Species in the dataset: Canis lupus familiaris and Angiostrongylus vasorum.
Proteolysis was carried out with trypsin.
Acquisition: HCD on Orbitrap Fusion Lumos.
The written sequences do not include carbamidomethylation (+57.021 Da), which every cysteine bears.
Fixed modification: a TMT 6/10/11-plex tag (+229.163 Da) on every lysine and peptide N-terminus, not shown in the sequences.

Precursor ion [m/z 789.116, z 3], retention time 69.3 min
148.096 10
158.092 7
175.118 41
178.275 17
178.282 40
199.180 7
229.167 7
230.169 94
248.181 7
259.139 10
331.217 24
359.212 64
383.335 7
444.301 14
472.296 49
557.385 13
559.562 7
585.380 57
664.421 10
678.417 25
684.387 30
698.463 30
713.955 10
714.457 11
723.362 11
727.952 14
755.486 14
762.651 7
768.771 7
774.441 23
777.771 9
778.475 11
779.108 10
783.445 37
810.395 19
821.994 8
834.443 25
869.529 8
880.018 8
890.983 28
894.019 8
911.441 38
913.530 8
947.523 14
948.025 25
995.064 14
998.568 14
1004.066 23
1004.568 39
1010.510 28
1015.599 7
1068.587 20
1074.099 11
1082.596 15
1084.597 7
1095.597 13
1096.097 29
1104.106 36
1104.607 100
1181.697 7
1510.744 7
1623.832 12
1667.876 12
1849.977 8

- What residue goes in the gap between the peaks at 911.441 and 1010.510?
  The peaks are 99.069 apart, matching valine (V) with residue mass 99.068.

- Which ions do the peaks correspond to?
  [(175.118, "y1 +R"), (723.362, "y7"), (810.395, "y8 +S"), (911.441, "y9 +T"), (1010.510, "y10 +V"), (684.387, "y11++ +K"), (1667.876, "y14 +GNE"), (834.443, "y14++"), (890.983, "y15++ +I"), (947.523, "y16++ +L"), (1004.066, "y17++ +L"), (359.212, "b1 +E"), (472.296, "b2 +L"), (585.380, "b3 +L"), (698.463, "b4 +I"), (755.486, "b5 +G"), (869.529, "b6 +N"), (998.568, "b7 +E"), (678.417, "b8++ +K"), (727.952, "b9++ +V"), (778.475, "b10++ +T"), (821.994, "b11++ +S"), (894.019, "b13++ +GS"), (995.064, "b15++ +TT"), (158.092, "y1-NH3"), (259.139, "y2-NH3"), (331.217, "a1"), (444.301, "a2"), (557.385, "a3"), (783.445, "prec-NH3+++"), (230.169, "intact tag"), (948.025, "y16++ iso1"), (1004.568, "y17++ iso1")]

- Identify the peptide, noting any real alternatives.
  ELLIGNEKVTSGSTTTTR
Reliability: secure

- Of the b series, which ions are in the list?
  b1, b2, b3, b4, b5, b6, b7, b8, b9, b10, b11, b13 and b15.